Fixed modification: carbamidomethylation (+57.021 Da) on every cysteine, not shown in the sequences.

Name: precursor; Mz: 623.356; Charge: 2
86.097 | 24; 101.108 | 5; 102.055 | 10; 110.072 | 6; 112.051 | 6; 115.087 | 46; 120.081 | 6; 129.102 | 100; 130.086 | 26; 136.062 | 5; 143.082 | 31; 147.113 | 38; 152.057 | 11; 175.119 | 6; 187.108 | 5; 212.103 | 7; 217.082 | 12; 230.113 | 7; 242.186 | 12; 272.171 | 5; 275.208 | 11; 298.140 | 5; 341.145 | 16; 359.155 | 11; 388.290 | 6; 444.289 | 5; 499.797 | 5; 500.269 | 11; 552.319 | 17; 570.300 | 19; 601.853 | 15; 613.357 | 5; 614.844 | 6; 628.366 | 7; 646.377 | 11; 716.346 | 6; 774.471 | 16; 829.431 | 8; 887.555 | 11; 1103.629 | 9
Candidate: (+43.01)-VSELKEELKK
Match probability: 0.99
Modified residues: carbamylation on the N-terminus
Elemental formula: C54H96N14O19
Calculated monoisotopic mass: 1244.6976 Da
Intensity explained: 80%
Protein match: Heterogeneous nuclear ribonucleoprotein U (HNRNPU, Q00839)
Location: 13-22
Organism: Homo sapiens
Observed mass: 1244.697 Da
Order not shown by the fragments: none
Ion assignments: 86.10 -> imm L/I, 101.11 -> imm K, 102.06 -> imm E, 115.09 -> a1, 129.10 -> y1-H2O, 130.09 -> y1-NH3, 143.08 -> b1, 147.11 -> y1, 212.10 -> b2-H2O, 217.08 -> int. SE, 230.11 -> b2, 242.19 -> int. LK, 275.21 -> y2, 341.15 -> b3-H2O, 359.16 -> b3, 388.29 -> y3, 499.80 -> y8-H2O++, 500.27 -> int. ELKE, 552.32 -> y9++, 614.84 -> precursor-NH3++, 628.37 -> y5-H2O, 646.38 -> y5, 774.47 -> y6, 887.56 -> y7, 1103.63 -> y9

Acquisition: Material from Homo sapiens was analysed. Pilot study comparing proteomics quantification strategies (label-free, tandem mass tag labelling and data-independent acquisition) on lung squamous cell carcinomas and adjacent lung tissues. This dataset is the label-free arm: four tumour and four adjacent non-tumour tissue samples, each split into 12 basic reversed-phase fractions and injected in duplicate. Sample details: material: lung tissue; clinical group: lung squamous cell carcinoma tumor; method: label-free LC-MS/MS, Q Exactive, basic reversed-phase fractionation; fraction: bRPLC fraction 05. Digestion: trypsin. Peptide fragmentation: HCD.